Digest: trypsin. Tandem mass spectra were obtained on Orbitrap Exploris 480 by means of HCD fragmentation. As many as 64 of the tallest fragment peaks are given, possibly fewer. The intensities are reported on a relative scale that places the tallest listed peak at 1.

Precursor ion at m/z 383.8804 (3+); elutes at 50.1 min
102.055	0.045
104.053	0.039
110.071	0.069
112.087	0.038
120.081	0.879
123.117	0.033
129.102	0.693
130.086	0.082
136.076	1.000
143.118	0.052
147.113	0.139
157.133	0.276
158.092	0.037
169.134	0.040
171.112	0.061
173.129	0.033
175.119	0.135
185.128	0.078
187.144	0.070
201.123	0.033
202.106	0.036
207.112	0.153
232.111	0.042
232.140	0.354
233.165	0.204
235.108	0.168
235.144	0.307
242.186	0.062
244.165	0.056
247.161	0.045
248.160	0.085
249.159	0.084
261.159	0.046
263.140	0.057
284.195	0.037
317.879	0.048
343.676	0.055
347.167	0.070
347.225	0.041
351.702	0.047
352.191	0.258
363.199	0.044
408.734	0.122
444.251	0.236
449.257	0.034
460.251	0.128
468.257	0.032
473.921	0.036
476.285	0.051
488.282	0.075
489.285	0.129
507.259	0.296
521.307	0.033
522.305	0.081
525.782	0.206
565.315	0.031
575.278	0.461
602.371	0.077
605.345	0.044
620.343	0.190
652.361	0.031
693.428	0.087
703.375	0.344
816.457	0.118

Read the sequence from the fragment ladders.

Precursor at m/z 383.8804 and 3+, hence neutral mass 1148.619 Da.

With water plus a proton (19.018) as the starting point, the y ladder from the C-terminus reads:
y1 175.119: +156.101 = R
y2 232.140: +57.021 = G
y3 347.167: +115.027 = D
y4 460.251: +113.084 = L/I
y5 575.278: +115.027 = D
y6 703.375: +128.097 = K
y7 816.457: +113.082 = L/I
Difference between MH+ and the last y ion: 333.17 = a gap of unknown composition

These steps get as far as <gap 333.17>LKDLDGR, leaving the gaps open. L is written for L/I.

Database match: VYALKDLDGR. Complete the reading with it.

333.17 = VYA (calculated 333.169)
Total: 1148.619 Da calculated, 1148.619 Da from the precursor.

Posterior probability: 99%
Peak identities: 112.087: immonium R-NH3 | 136.076: immonium Y | 157.133: int AL-CO | 158.092: y1-NH3 | 175.119: y1 | 185.128: int AL | 207.112: int YA-CO | 232.140: y2 | 235.108: int YA | 235.144: a2 | 242.186: int LK | 263.140: b2 | 343.676: y6-NH3²⁺ | 347.167: y3 | 352.191: y6²⁺ | 408.734: y7²⁺ | 444.251: y8²⁺ | 460.251: y4 | 476.285: int YALK | 525.782: y9²⁺ | 575.278: y5 | 703.375: y6 | 816.457: y7